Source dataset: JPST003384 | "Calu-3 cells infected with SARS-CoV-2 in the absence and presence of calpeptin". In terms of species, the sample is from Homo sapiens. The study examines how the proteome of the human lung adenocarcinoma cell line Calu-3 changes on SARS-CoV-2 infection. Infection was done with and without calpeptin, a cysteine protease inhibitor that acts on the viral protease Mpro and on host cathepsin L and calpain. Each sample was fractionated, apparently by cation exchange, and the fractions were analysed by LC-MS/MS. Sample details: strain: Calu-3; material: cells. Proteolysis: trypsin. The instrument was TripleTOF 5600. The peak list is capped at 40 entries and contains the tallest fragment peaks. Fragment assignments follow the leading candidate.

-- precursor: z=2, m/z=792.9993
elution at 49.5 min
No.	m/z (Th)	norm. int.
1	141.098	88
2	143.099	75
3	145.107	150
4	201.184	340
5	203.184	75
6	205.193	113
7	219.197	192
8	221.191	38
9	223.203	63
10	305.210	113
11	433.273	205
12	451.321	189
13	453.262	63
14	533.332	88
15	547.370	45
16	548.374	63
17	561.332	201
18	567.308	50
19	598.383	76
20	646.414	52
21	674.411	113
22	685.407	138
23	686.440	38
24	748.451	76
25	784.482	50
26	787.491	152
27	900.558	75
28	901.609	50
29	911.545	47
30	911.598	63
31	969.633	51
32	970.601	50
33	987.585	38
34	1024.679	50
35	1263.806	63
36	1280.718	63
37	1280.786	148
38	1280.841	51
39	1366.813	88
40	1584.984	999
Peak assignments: 433.273 b1, 451.321 y1, 533.332 a2, 561.332 b2, 598.383 y2, 646.414 a3, 674.411 b3, 685.407 y3, 784.482 precursor-NH3(2+), 787.491 b4, 911.598 y5, 970.601 b6-NH3, 1024.679 y6
Assignment: [iTRAQ8plex]-QQILLSFK[iTRAQ8plex] (99%)
Mass error: -1.3 ppm
Cleavages seen: 7 of 7
Protein's organism: Homo sapiens
Residues whose order the peaks leave open: none